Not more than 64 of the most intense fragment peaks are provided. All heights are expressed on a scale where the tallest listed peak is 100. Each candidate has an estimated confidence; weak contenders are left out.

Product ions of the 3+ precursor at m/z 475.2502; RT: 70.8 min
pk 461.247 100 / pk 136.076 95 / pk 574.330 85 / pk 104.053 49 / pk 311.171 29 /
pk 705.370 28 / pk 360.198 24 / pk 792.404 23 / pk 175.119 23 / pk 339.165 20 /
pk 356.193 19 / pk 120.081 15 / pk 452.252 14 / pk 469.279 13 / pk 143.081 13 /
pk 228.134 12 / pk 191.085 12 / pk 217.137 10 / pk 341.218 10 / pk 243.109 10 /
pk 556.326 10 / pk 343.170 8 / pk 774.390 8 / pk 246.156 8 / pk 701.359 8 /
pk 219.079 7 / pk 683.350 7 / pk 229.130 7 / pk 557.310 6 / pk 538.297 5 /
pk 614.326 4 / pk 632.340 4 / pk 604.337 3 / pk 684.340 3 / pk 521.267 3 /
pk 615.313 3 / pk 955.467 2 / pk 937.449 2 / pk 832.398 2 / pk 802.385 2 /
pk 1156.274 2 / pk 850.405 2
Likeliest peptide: QGGILYSMLTNAR
Assignment confidence: confident
Elemental formula: C61H102N18O19S | Theoretical neutral mass: 1422.7289 Da | Explained intensity: 86% | Protein match: Nuclear receptor subfamily 0 group B member 1 (Nr0b1, Q61066) | Order taken from the database: Q1-G3
Identified fragments: 104.053 is Imm-M, 136.076 is Imm-Y, 175.119 is y1, 191.085 is internal SM-CO, 219.079 is internal SM, 228.134 is internal GGI, 229.130 is y2-NH3, 243.109 is b3, 246.156 is y2, 339.165 is b4-NH3, 341.218 is internal GGIL, 343.170 is y3-NH3, 356.193 is b4, 360.198 is y3, 452.252 is b5-NH3, 461.247 is y4, 469.279 is b5, 557.310 is y5-NH3, 574.330 is y5, 614.326 is b6-H2O, 615.313 is b6-NH3, 632.340 is b6, 701.359 is b7-H2O, 705.370 is y6, 774.390 is y7-H2O, 792.404 is y7, 832.398 is b8-H2O, 850.405 is b8, 937.449 is y8-H2O, 955.467 is y8

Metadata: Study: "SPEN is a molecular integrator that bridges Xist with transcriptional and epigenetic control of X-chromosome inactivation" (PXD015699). The sample material stems from Mus musculus. Sample conditions: material: nuclear extract; extract: GFP-trap immunoprecipitate. Peptides were produced with trypsin as the protease. Setup: Q Exactive HF-X, HCD.